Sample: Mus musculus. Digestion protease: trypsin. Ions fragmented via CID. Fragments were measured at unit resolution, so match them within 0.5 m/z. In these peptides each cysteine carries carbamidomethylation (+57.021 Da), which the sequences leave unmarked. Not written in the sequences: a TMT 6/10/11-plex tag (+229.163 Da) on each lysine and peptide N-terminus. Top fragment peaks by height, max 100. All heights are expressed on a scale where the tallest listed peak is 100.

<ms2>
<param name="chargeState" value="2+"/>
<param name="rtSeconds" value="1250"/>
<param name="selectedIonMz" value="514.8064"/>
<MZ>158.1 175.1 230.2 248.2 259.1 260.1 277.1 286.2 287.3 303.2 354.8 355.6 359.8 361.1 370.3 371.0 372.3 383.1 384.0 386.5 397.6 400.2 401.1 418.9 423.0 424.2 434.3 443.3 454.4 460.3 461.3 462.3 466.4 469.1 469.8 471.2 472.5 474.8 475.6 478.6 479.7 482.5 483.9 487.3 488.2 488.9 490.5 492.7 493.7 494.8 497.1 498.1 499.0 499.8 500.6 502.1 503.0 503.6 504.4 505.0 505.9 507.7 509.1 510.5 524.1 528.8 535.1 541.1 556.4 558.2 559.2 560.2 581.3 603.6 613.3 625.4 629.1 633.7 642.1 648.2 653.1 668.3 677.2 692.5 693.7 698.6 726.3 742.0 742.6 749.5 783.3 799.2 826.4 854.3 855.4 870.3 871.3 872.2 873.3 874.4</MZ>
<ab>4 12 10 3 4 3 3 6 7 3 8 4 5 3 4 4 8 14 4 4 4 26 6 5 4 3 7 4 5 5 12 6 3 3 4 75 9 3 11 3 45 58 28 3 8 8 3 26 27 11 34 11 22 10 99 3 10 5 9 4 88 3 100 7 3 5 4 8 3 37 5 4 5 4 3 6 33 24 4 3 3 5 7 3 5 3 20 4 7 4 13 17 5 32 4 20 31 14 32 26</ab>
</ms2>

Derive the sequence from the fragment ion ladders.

The 2+ precursor ion, m/z 514.8064, has neutral mass 1027.598 Da.

From the C-terminus, the y series, with water plus one proton (19.018) as its origin:
y1 175.1: +156.1 = R
y? 303.2: +128.1 = possibly Q, or A + G (order not shown)
y? 461.3: +158.1 = possibly A + S, or G + T (order not shown)
y? 558.2: +96.9 = P
y? 629.1: +70.9 = A
What remains between the final y ion and the whole peptide (MH+)? 399.5 = possibly A + V, or G + L/I, after taking off the terminal +229.16 (order not shown)

b series, read from the N-terminus, beginning at a proton (1.007):
b2 400.2: +399.2 = possibly A + V, or G + L/I, after taking off the terminal +229.16 (order not shown)
b3 471.2: +71.0 = A
b5 625.4: +154.2 = possibly G + P (order not shown)
b6 726.3: +100.9 = T
b7 783.3: +57.0 = G
b8 854.3: +71.0 = A
From the end of the b ladder to the whole peptide (MH+, less water): 156.3 = R

From b 625.4, y 461.3 and the neutral mass: 57.1 = G

The steps fix (399.2 Da)APGTGAR, where a mass stands for residues that they leave open.

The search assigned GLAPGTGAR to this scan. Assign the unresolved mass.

399.2: [TMT6plex]-GL, 399.268 by calculation
The whole peptide comes to 1027.598 Da, against 1027.598 measured.

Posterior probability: 0.99
Annotated peaks:
175.1,y1
259.1,a1
303.2,y3
383.1,b2-17
384.0,b2-17 13C
400.2,b2
401.1,b2 13C
461.3,y5
471.2,b3
505.9,precursor-18^2
558.2,y6
559.2,y6 13C
625.4,b5
629.1,y7
726.3,b6
783.3,b7
854.3,b8
855.4,b8 13C